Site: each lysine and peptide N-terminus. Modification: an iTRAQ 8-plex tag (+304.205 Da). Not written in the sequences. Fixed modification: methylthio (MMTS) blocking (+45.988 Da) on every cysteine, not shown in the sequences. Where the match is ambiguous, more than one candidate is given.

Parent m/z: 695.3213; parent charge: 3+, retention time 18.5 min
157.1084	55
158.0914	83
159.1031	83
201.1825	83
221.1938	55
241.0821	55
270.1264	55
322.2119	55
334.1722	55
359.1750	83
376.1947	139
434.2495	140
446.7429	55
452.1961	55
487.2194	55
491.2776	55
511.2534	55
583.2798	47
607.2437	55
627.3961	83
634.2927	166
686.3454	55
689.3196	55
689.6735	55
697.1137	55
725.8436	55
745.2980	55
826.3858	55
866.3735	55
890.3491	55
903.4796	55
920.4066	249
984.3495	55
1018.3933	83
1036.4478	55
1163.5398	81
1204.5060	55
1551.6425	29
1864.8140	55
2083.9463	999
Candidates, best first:
1. EGSRGEEDTGQEEGGSR: 90%
Modified residues: only the fixed ones
Chemical formula: C73[13C]7H130N27[15N]O37
Error: +3.1 ppm
Explained intensity: 51%
Bond coverage: 5 of 16
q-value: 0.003
Residues the ladder does not order: S3-D8, T9-Q11, G14-R17
Explained peaks: 157.11 -> y1-H2O, 158.09 -> y1-NH3, 376.19 -> y4, 434.25 -> b1, 452.20 -> y9-NH3++, 487.22 -> y5-H2O, 491.28 -> b2, 689.32 -> parent-H2O+++, 725.84 -> b11++, 920.41 -> y9, 2083.95 -> parent

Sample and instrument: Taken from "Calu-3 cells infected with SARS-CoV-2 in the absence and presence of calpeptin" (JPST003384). This sample is of Homo sapiens origin. Experimental condition: strain: Calu-3; material: cells. Protein digestion was performed with trypsin. Instrument: TripleTOF 5600.